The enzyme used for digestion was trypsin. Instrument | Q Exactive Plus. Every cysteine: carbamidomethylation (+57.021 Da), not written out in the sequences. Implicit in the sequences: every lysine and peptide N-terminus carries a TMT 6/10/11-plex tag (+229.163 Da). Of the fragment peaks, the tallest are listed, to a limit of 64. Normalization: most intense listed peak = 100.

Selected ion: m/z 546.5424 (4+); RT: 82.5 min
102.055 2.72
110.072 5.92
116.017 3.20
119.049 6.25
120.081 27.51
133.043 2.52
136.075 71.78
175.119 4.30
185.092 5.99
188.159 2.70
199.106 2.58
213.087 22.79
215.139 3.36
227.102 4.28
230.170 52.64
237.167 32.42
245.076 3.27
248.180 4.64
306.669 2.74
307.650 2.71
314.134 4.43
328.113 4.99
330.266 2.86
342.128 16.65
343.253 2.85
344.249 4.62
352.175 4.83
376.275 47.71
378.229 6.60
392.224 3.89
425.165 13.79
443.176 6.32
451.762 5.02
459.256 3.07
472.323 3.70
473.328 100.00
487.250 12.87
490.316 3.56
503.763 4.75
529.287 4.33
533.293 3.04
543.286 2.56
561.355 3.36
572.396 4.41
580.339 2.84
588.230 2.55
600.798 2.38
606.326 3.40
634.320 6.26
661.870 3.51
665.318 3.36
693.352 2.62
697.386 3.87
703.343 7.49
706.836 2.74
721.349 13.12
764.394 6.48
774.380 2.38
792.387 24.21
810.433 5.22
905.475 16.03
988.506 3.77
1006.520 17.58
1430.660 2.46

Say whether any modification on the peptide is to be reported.
Negative.

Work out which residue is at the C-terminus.
Residue: lysine (K).

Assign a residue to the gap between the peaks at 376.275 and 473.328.
They sit 97.053 apart, and that matches proline (P) (residue mass 97.053).

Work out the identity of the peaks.
y1 +K: 376.28
y2 +P: 473.33
y2++: 237.17
y3 +V: 572.40
b2 +PC: 487.25
b3 +F: 634.32
b4 +S: 721.35
b5 +A: 792.39
b6 +L: 905.48
b7 +T: 1006.52
b4-H2O: 703.34
b5-H2O: 774.38
b7-H2O: 988.51
a2: 459.26
a3: 606.33
a5: 764.39
int(PD-CO): 185.09
int(TP): 199.11
int(PD): 213.09
int(LT): 215.14
int(DE): 245.08
int(TPD): 314.13
int(PDE): 342.13
int(TPDE): 443.18
immonium E: 102.06
immonium F: 120.08
immonium C(cam): 133.04
immonium Y: 136.08
whole tag: 230.17

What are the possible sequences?
* PCFSALTPDETYVPK, probability 99%

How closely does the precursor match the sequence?
The error is +0.9 ppm, given a calculated m/z of 546.5419.

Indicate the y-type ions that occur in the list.
y1, y2 and y3.

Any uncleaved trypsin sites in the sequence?
The peptide contains none.